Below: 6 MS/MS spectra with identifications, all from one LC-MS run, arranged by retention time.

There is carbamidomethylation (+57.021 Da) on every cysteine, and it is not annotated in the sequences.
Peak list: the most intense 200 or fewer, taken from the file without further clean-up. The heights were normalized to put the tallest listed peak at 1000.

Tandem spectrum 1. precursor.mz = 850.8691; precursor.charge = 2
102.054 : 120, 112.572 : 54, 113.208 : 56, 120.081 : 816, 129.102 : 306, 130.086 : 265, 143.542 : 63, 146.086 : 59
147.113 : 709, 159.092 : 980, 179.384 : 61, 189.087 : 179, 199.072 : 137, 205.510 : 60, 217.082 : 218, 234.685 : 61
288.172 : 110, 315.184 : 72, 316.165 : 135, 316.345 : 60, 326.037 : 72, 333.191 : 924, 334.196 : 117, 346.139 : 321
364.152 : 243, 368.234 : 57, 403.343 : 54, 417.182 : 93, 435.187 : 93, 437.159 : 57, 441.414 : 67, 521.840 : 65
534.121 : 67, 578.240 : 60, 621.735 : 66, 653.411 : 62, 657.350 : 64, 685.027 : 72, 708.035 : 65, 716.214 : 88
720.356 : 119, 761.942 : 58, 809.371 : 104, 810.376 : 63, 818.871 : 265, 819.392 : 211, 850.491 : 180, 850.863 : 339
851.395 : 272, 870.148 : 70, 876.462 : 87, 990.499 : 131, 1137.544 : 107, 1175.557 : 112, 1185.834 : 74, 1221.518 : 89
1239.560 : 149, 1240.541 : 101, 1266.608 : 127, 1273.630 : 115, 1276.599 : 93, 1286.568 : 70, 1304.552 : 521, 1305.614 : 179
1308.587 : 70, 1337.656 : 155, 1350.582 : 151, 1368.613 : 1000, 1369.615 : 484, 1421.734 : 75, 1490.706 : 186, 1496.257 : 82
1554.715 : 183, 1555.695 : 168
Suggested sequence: ESFAEM(+15.99)NRGSNEWK
Probability: 90%
Other candidates: -
Calculated mass: 1699.7260 Da
Precursor mass error: -1.4 ppm
Residues the ladder does not order: E1-S2, E5-E12
Annotation: 102.054 a1, 120.081 immonium F, 129.102 y1-H2O, 130.086 y1-NH3, 147.113 y1, 159.092 immonium W, 189.087 a2, 199.072 b2-H2O, 217.082 b2, 315.184 y2-H2O, 316.165 y2-NH3, 333.191 y2, 334.196 y2 iso1, 346.139 b3-H2O, 364.152 b3, 435.187 b4, 818.871 prec-CH4SO++, 1304.552 b12-CH4SO

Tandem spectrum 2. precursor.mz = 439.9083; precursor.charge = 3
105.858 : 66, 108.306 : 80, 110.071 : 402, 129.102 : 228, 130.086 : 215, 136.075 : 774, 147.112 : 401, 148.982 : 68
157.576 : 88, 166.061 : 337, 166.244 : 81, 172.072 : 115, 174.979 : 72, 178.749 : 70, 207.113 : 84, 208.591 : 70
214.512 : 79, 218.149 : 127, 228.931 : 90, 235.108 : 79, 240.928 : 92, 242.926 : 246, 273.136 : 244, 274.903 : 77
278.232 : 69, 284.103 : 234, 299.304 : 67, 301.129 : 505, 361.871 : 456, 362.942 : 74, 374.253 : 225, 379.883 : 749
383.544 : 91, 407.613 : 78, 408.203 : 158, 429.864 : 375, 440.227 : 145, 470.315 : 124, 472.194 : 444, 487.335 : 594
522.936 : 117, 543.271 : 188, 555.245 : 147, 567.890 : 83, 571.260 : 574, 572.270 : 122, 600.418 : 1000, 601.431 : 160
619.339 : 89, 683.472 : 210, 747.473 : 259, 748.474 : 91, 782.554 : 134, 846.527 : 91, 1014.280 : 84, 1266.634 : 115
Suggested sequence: YHGNVM(+15.99)LLRAK
Probability: 99%
Other candidates: -
Calculated mass: 1316.7023 Da
Precursor mass error: +0.6 ppm
Residues the ladder does not order: Y1-H2, G3-N4
Annotation: 110.071 immonium H, 129.102 y1-H2O, 130.086 y1-NH3, 136.075 immonium Y, 147.112 y1, 172.072 int(GN), 218.149 y2, 273.136 a2, 301.129 b2, 374.253 y3, 472.194 b4, 487.335 y4, 571.260 b5, 600.418 y5, 846.527 y7

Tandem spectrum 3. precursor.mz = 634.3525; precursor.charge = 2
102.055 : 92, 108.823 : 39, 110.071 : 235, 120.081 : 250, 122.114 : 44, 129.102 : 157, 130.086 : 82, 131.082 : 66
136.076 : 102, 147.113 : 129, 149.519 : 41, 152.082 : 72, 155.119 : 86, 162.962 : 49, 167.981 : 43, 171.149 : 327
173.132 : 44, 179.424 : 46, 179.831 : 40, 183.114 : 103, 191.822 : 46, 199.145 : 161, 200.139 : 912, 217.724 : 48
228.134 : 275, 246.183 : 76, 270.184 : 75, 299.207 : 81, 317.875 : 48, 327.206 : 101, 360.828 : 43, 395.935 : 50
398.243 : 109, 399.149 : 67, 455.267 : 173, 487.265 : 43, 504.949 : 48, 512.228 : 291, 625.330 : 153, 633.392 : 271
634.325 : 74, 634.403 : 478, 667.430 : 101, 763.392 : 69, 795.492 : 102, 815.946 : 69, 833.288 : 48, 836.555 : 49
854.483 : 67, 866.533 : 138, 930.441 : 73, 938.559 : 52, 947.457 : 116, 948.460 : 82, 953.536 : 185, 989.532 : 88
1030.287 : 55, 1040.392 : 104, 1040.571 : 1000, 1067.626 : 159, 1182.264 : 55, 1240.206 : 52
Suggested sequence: NISSAQIVGPGPK
Probability: 90%
Other candidates: -
Calculated mass: 1266.6932 Da
Precursor mass error: -2.2 ppm
Residues the ladder does not order: N1-I2, S4-V8, P10-P12
Annotation: 129.102 y1-H2O, 130.086 y1-NH3, 147.113 y1, 200.139 a2, 228.134 b2, 398.243 y4, 455.267 y5, 953.536 y10, 1040.571 y11

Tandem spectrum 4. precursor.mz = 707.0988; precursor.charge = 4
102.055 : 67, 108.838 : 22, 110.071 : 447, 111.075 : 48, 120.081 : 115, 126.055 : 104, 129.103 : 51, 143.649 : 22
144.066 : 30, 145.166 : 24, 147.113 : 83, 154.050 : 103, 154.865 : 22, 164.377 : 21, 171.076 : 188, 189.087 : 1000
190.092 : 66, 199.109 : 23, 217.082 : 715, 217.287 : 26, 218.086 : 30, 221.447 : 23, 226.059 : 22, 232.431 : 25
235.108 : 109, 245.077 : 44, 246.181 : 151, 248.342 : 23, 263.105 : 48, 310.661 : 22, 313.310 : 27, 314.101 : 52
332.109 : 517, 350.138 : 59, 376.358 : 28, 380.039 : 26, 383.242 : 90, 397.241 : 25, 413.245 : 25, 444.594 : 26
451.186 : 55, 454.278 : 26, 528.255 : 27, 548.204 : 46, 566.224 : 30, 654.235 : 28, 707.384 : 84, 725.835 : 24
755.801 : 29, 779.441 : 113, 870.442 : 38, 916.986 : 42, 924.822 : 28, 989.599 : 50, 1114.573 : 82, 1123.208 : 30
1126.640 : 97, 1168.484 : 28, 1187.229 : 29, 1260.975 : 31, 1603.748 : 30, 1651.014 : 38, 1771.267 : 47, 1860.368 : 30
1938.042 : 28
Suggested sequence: SEDFSLPAYM(+15.99)DRRDHPLPEVAHVK
Probability: 90%
Other candidates: -
Calculated mass: 2824.3603 Da
Precursor mass error: +2.1 ppm
Residues the ladder does not order: S1-E2, F4-D14, H15-L17, P18-V20
Annotation: 102.055 immonium E, 110.071 immonium H, 111.075 immonium H iso1, 120.081 immonium F, 129.103 y1-H2O, 147.113 y1, 189.087 a2, 190.092 a2 iso1, 217.082 b2, 218.086 b2 iso1, 235.108 int(FS), 245.077 int(ED), 246.181 y2, 263.105 int(DF), 314.101 b3-H2O, 332.109 b3, 350.138 int(DFS), 383.242 y3, 454.278 y4, 548.204 b5-H2O, 779.441 y7, 870.442 y22+++, 1126.640 y10

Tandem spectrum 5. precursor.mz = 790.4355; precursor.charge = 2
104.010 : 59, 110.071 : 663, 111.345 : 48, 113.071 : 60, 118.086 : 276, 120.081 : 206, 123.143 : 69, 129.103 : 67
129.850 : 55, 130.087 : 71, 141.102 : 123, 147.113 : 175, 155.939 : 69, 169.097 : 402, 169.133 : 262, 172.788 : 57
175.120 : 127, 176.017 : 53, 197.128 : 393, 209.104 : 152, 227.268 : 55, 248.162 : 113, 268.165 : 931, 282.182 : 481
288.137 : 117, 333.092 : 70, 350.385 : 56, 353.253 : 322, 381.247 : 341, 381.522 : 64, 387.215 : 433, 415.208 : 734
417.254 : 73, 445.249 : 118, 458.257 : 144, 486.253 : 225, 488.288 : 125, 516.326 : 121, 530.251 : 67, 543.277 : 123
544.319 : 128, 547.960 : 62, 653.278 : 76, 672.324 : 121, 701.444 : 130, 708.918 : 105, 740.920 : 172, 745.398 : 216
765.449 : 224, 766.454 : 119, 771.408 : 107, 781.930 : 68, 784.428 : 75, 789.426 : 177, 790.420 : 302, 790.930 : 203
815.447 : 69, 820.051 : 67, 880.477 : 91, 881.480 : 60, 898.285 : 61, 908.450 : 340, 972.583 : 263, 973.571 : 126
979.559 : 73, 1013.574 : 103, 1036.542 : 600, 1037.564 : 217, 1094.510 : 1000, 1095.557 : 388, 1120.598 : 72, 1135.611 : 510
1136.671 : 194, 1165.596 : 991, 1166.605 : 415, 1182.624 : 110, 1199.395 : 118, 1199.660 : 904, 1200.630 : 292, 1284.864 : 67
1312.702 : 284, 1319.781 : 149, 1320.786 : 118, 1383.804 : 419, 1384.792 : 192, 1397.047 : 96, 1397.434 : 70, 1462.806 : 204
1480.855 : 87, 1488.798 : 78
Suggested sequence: VPAIYGVDTRM(+15.99)LTK
Probability: 90%
Other candidates: -
Calculated mass: 1578.8440 Da
Precursor mass error: +7.9 ppm
Residues the ladder does not order: V1-P2, G6-L12
Annotation: 129.103 y1-H2O, 130.087 y1-NH3, 147.113 y1, 169.133 a2, 197.128 b2, 248.162 y2, 268.165 b3, 353.253 a4, 381.247 b4, 544.319 b5, 781.930 prec-NH3++, 1036.542 y9, 1135.611 y10-CH4SO, 1312.702 y11

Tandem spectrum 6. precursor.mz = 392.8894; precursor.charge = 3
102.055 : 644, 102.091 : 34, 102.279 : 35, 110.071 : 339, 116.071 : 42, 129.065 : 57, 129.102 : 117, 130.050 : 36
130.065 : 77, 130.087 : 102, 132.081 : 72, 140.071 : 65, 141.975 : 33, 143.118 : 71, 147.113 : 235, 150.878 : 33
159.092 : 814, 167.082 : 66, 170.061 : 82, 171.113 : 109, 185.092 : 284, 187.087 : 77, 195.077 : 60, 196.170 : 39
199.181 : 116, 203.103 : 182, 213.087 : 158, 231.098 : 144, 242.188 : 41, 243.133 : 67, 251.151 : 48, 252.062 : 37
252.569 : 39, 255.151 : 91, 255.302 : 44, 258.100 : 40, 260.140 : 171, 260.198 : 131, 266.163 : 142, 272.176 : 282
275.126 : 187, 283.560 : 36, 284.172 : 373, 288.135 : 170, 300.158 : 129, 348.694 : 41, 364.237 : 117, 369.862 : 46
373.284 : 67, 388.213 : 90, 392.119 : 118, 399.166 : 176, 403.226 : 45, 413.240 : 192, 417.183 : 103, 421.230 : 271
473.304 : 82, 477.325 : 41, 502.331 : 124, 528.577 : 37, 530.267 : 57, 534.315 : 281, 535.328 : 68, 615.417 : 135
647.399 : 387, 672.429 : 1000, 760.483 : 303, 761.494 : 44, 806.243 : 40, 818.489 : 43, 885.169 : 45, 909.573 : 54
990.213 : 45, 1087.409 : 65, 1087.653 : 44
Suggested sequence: (+42.01)-STWLILHHK
Probability: 99%
Other candidates: -
Calculated mass: 1175.6451 Da
Precursor mass error: +1.1 ppm
Residues the ladder does not order: none
Annotation: 102.055 a1, 110.071 immonium H, 129.102 y1-H2O, 130.050 b1, 130.087 y1-NH3, 147.113 y1, 159.092 immonium W, 203.103 a2, 213.087 b2-H2O, 231.098 b2, 251.151 int(LH), 260.140 int(TW-CO), 266.163 y2-H2O, 275.126 int(HH), 284.172 y2, 288.135 int(TW), 364.237 int(ILH), 388.213 int(LHH), 399.166 b3-H2O, 417.183 b3, 421.230 y3, 530.267 b4, 534.315 y4, 647.399 y5, 760.483 y6

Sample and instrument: Sampled organism(s): Homo sapiens. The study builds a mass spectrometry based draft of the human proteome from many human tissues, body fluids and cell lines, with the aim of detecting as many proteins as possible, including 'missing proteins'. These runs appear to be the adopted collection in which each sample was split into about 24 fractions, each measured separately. Proteins were proteolysed with trypsin. Fragmentation by HCD.